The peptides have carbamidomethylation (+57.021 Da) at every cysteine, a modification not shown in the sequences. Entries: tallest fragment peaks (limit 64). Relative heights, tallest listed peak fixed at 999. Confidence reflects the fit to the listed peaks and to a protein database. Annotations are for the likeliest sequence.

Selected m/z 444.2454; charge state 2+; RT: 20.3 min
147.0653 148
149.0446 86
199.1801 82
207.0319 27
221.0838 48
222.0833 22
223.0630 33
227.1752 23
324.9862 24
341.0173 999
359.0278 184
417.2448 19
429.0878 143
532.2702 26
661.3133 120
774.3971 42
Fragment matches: 199.1801 a2, 227.1752 b2, 417.2448 y3, 661.3133 y5, 774.3971 y6
ID: ILDELER
Chance of being right: 20%
Runners-up: LLDEELR (20%); LLEEEVR (15%); LLEEDLR (5%)
Different peptides fit this precursor.
Measured neutral mass: 886.476 Da

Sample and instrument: Sample conditions: material: biological traces on historical clothing; extract: SDS-PAGE single band, trypsin digest. The protein sample was treated with trypsin for digestion. Acquisition was done on Orbitrap Astral.